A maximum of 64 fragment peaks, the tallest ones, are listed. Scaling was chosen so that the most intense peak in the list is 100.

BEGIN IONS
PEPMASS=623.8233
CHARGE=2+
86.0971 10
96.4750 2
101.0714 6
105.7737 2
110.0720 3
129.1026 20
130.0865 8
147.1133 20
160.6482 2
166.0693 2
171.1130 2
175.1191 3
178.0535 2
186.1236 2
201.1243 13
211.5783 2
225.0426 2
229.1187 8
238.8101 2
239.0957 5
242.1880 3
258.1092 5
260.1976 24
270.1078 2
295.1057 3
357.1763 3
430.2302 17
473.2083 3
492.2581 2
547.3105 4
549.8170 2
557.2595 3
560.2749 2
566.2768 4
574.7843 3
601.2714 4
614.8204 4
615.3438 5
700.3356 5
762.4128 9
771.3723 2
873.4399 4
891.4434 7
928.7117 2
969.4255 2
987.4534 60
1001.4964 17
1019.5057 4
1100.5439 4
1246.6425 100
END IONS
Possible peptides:
1. SRNDQVATDLK, probability 0.99
Mods: none; Source protein: Argininosuccinate lyase (argH, A0A377LPT0); Taxon: Enterobacter cloacae; Observed mass: 1245.632 Da; Residues the ladder does not order: S1-D4, T8-D9
Peak assignments:
86.10: imm(L/I)
101.07: imm(Q)
129.10: y1-18
130.09: y1-17
147.11: y1
242.19: y2-18
260.20: y2
473.21: b4
547.31: y5
601.27: b5
614.82: parent-18(2+)
700.34: b6
771.37: b7
987.45: b9
1100.54: b10
1246.64: parent

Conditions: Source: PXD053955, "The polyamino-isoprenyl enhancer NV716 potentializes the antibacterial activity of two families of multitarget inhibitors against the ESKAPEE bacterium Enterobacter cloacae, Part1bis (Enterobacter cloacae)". Taxon: Enterobacter cloacae. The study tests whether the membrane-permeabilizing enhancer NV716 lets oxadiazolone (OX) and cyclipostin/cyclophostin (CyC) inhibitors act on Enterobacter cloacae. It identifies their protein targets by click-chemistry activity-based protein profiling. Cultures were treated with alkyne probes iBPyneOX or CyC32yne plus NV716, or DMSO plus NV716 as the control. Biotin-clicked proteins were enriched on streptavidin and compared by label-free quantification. Experimental condition: strain: ATCC 23355; material: cell lysate; extract: streptavidin enrichment of click-labelled proteins. Protease: trypsin. Instrument used: Q Exactive Plus. Processing: isotope clusters collapsed and converted to charge 1; other peaks left as measured.